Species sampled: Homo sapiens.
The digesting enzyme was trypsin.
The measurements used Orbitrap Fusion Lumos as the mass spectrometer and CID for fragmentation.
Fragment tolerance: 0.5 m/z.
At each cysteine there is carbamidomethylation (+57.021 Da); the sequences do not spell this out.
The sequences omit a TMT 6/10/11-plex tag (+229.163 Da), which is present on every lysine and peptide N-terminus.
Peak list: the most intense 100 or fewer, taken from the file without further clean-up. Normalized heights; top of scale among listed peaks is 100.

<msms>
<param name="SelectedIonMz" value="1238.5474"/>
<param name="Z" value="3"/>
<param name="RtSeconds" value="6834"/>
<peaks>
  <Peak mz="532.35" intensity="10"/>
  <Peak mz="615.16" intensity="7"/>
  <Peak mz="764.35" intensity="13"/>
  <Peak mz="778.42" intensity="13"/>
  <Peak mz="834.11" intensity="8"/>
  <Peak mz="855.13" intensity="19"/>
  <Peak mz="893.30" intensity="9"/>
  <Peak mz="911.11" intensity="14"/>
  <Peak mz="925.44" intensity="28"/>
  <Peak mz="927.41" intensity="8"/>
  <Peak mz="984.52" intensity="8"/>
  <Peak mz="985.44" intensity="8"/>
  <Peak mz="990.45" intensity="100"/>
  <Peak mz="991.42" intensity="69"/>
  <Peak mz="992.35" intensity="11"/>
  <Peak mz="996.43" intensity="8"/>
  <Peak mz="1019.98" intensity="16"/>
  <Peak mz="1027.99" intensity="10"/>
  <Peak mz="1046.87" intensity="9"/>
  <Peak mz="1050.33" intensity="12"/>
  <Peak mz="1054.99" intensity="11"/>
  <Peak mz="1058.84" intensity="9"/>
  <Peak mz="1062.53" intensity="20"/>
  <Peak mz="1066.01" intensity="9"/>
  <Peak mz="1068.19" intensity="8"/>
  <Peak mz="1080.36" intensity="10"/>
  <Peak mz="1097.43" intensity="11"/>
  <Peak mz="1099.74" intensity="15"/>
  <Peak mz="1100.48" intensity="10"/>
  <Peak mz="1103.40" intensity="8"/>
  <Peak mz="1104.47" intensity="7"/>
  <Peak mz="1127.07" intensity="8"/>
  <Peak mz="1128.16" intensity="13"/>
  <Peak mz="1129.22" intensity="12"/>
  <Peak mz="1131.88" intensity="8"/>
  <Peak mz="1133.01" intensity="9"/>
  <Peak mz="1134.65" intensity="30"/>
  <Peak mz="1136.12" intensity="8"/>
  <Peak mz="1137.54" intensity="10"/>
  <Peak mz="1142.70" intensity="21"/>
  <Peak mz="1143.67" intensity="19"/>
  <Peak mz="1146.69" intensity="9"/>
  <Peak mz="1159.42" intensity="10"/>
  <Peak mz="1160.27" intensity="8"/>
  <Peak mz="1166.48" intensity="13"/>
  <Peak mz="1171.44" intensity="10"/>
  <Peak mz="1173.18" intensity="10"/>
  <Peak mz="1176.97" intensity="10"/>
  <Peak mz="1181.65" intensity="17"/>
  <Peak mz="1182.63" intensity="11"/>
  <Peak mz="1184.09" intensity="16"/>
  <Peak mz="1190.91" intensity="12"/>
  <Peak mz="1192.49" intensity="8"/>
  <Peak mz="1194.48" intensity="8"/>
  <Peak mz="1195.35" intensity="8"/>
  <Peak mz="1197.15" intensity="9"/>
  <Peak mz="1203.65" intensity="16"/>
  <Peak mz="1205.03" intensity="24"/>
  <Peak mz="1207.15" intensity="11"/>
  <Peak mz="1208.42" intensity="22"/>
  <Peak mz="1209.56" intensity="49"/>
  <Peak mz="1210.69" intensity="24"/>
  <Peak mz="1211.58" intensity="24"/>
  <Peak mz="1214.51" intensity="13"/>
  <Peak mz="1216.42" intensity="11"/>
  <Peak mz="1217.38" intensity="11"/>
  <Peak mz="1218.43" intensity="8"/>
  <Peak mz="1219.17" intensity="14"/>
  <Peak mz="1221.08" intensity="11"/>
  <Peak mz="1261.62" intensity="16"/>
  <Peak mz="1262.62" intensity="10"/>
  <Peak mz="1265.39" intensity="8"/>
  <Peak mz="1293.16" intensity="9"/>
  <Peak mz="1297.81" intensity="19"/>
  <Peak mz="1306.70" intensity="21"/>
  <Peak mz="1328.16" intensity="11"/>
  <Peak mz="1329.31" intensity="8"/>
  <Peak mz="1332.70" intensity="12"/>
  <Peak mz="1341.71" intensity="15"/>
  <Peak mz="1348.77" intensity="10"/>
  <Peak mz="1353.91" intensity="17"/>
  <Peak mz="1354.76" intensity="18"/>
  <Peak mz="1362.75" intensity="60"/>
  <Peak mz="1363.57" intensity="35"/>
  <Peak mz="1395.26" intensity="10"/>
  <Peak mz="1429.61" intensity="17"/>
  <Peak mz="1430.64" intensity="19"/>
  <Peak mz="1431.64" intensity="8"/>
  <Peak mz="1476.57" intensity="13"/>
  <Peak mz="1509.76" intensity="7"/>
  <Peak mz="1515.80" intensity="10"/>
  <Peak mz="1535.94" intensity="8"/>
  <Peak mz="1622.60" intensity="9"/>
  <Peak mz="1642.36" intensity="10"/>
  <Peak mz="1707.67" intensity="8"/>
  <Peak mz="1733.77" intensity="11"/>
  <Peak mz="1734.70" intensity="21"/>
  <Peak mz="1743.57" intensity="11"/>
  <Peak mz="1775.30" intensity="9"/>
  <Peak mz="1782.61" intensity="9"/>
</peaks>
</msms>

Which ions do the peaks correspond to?
764.35 -> y7; 778.42 -> b5; 893.30 -> y8; 911.11 -> b13^2; 925.44 -> b6; 990.45 -> y9; 991.42 -> y9 M+1; 1062.53 -> b7; 1068.19 -> y20^2; 1099.74 -> b16^2; 1103.40 -> y10; 1209.56 -> b8; 1210.69 -> b8 M+1; 1261.62 -> y12; 1262.62 -> y12 M+1; 1306.70 -> b9; 1332.70 -> y13; 1362.75 -> b22^2; 1395.26 -> y25^2; 1429.61 -> y14; 1430.64 -> y14 M+1; 1733.77 -> y17

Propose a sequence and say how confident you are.
- CAPGYFHFPLCQLCGCSPAGTLPEGCDEAGR | 0.99